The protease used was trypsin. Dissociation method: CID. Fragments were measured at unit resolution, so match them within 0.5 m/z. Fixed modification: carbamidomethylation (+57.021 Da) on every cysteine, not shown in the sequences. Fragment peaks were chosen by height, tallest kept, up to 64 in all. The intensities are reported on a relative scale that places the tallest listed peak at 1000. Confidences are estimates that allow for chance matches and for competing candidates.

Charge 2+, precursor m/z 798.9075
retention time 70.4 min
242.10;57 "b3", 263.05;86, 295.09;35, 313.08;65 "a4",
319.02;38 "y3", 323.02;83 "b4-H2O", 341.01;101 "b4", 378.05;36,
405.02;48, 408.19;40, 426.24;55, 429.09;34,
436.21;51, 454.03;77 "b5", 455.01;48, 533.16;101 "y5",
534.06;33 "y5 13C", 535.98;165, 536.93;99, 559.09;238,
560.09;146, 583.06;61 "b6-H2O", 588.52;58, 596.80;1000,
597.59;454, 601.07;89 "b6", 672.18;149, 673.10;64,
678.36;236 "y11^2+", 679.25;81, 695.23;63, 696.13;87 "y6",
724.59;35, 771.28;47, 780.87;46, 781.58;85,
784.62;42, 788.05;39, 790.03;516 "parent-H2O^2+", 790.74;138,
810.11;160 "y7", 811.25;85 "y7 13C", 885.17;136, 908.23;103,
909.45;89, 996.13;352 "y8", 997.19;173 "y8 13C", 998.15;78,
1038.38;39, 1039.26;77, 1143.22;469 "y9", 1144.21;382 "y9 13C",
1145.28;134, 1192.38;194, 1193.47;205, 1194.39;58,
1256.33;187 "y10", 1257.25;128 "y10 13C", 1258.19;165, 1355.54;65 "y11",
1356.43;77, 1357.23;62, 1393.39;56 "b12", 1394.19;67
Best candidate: PGSVIFWNYTLDGK (almost certain, 99%)
Calculated mass: 1595.7984 Da
Share of listed intensity explained: 43%
Cleavages seen: 9 of 13
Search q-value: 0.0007